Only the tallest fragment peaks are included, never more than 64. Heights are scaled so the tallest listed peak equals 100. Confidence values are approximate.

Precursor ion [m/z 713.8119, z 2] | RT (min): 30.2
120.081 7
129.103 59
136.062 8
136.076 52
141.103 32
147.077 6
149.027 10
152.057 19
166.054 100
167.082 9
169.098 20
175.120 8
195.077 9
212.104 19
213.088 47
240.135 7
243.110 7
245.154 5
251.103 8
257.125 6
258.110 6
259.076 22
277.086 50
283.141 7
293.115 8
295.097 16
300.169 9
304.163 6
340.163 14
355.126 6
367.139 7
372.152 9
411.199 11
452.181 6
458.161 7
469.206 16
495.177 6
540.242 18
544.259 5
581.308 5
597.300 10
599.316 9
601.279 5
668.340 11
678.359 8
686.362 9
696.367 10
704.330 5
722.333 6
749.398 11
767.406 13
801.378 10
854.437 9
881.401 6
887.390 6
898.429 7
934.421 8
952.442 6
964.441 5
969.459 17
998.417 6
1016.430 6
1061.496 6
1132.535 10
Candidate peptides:
#1 APNQEKVSDYEM[+15.9949] [0.99]
Precursor mass error: +0.7 ppm
Share of listed intensity explained: 59%
Backbone bonds with an ion: 10 of 11
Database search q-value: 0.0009
Peak assignments: 136.08 imm(Y) | 141.10 a2+ | 166.05 y1+ | 169.10 b2+ | 212.10 internal PN | 243.11 internal NQ | 258.11 internal QE | 277.09 y2-H2O+ | 283.14 b3+ | 293.12 internal YE | 295.10 y2+ | 340.16 internal PNQ | 372.15 internal NQE | 411.20 b4+ | 458.16 y3+ | 469.21 internal PNQE | 495.18 internal SDYE | 540.24 b5+ | 597.30 internal PNQEK | 668.34 b6+ | 696.37 internal PNQEKV | 749.40 b7-H2O+ | 767.41 b7+ | 854.44 b8+ | 887.39 y7+ | 952.44 b9-NH3+ | 969.46 b9+ | 998.42 y8-H2O+ | 1016.43 y8+ | 1132.54 b10+

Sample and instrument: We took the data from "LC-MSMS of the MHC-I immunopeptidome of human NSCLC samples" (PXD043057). The sample analysed here came from Homo sapiens. Sample conditions: material: lung tumor tissue; clinical group: non-small cell lung carcinoma; extract: MHC class I immunoprecipitation (W6/32), eluted peptides. Undigested sample; no protease applied. Acquisition was done on orbitrap.